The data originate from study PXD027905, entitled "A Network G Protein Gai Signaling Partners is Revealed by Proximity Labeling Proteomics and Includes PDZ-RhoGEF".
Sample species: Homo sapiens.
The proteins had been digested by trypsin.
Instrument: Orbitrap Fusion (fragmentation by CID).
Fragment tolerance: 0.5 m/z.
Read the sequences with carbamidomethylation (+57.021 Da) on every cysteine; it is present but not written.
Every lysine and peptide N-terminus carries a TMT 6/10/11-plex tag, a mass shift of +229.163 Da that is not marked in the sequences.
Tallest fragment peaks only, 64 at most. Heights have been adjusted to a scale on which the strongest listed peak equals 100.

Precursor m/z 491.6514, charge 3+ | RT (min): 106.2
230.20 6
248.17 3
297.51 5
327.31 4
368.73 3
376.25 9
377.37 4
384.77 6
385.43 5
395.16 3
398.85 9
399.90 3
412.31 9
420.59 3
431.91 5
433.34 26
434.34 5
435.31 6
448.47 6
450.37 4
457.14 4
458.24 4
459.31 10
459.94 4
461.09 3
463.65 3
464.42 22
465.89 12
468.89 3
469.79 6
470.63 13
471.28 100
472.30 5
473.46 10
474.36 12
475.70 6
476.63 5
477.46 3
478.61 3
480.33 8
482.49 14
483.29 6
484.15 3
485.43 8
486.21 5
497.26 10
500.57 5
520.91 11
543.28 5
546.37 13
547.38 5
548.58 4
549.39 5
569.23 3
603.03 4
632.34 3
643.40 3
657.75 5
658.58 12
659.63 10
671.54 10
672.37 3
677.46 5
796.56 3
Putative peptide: RLSPIMLGK (confidence 90%)
Mods: only the fixed ones
Molecular formula: C61[13C]8H123N15[15N]2O15S
Calculated monoisotopic mass: 1471.9314 Da
Error: +0.6 ppm
Share of listed intensity explained: 40%
Bond coverage: 4 of 8
Source protein: Desumoylating isopeptidase 1 (DESI1, Q6ICB0)
Position in protein: 23-31
Organism: Homo sapiens
Peak annotations:
230.20 6 unknown
248.17 3 unknown
297.51 5 unknown
327.31 4 unknown
368.73 3 unknown
376.25 9 y1
377.37 4 unknown
384.77 6 unknown
385.43 5 unknown
395.16 3 unknown
398.85 9 b5^2
399.90 3 unknown
412.31 9 unknown
420.59 3 unknown
431.91 5 unknown
433.34 26 y2
434.34 5 y2 iso1
435.31 6 unknown
448.47 6 unknown
450.37 4 unknown
457.14 4 unknown
458.24 4 unknown
459.31 10 unknown
459.94 4 unknown
461.09 3 unknown
463.65 3 unknown
464.42 22 b6^2
465.89 12 unknown
468.89 3 unknown
469.79 6 unknown
470.63 13 unknown
471.28 100 a2
472.30 5 unknown
473.46 10 unknown
474.36 12 unknown
475.70 6 unknown
476.63 5 unknown
477.46 3 unknown
478.61 3 unknown
480.33 8 unknown
482.49 14 unknown
483.29 6 unknown
484.15 3 unknown
485.43 8 unknown
486.21 5 unknown
497.26 10 unknown
500.57 5 unknown
520.91 11 b7^2
543.28 5 unknown
546.37 13 y3
547.38 5 y3 iso1
548.58 4 unknown
549.39 5 unknown
569.23 3 unknown
603.03 4 unknown
632.34 3 unknown
643.40 3 unknown
657.75 5 unknown
658.58 12 unknown
659.63 10 unknown
671.54 10 unknown
672.37 3 unknown
677.46 5 y4
796.56 3 b5